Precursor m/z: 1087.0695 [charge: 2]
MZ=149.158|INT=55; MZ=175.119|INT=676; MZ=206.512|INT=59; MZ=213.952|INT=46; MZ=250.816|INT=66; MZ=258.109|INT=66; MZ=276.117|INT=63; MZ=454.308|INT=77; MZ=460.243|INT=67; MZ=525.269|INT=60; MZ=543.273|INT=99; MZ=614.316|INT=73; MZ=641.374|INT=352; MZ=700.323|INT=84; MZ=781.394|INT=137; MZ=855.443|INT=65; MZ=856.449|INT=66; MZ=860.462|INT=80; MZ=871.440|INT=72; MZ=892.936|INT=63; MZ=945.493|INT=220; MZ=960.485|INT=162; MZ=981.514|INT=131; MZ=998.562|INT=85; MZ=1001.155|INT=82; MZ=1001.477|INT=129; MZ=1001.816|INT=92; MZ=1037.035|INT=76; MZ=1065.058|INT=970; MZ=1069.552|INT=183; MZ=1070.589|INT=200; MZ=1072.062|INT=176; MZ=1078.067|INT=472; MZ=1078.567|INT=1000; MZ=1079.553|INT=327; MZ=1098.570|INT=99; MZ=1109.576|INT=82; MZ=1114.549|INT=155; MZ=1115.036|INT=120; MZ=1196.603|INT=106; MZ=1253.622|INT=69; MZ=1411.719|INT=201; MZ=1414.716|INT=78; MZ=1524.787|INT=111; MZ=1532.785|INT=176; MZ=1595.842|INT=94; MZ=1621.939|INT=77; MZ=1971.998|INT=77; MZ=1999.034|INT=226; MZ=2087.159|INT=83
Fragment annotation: 175.12 (y1); 641.37 (y6); 998.56 (y10); 276.12 (b3); 460.24 (b5); 960.49 (b10); 1532.79 (b17); 1999.03 (b22); 981.51 (y10-NH3); 1109.58 (y12-NH3); 1196.60 (y13-NH3); 1411.72 (y15-NH3); 1524.79 (y16-NH3); 1595.84 (y17-NH3); 258.11 (b3-H2O); 543.27 (b6-H2O); 614.32 (b7-H2O); 1078.07 (precursor-H2O 2+); 1078.57 (precursor-NH3 2+)
Candidates: {"TSSIATALNTSGAGGSRPAQAVR": "strong"}
Modified residues: none | Elemental formula: C88H153N31O33 | Calculated mass: 2172.1247 Da | Explained intensity: 51% | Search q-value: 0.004 | Precursor neutral mass: 2172.124 Da | Stretches of unproven order: T1-S3, I4-A5, T6-T10, S11-A13, G14-R17, P18-V22

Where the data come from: Organisms in this study: Homo sapiens and Mus musculus. Digestion protease: trypsin. The instrument in this experiment was Q Exactive.